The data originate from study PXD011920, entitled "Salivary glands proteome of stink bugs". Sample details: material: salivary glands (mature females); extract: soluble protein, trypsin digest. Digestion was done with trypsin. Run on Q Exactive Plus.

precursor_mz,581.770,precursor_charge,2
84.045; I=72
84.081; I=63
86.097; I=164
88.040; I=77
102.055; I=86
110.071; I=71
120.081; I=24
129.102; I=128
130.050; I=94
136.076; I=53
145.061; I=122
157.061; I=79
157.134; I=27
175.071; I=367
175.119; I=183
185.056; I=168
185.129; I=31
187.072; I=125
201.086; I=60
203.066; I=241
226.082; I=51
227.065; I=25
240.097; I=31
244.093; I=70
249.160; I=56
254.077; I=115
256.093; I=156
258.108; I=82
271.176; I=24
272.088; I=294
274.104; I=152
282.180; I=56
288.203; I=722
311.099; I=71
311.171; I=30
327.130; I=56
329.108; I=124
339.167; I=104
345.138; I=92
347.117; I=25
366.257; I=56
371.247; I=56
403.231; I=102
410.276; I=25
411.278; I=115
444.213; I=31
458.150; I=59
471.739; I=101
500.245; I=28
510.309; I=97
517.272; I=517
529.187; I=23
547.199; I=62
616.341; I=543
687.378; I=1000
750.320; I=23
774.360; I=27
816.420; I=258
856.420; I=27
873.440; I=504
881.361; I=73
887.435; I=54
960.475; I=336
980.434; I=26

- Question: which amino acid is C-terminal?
  Arginine, written R.

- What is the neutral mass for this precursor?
  Neutral mass: 1161.525 Da; formula: (m/z − 1.00728) × 2.

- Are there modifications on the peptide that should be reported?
  None.

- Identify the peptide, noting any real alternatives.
  DSSGEAVNDLR
P(correct): 99%

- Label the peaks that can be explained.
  {"84.045": "imm. E-H2O", "86.097": "imm. L/I", "88.040": "a1", "102.055": "imm. E", "145.061": "int. SG", "175.071": "a2", "175.119": "y1", "185.056": "b2-H2O", "187.072": "int. GE", "201.086": "int. EA", "203.066": "b2", "240.097": "int. GEA-H2O", "256.093": "int. SGE-H2O", "258.108": "int. GEA", "271.176": "y2-NH3", "272.088": "b3-H2O", "274.104": "int. SGE", "288.203": "y2", "329.108": "b4-H2O", "345.138": "int. SGEA", "347.117": "b4", "403.231": "y3", "458.150": "b5-H2O", "471.739": "y9-H2O^2", "500.245": "y4-NH3", "517.272": "y4", "529.187": "b6-H2O", "547.199": "b6", "616.341": "y5", "687.378": "y6", "816.420": "y7", "856.420": "y8-NH3", "873.440": "y8", "960.475": "y9"}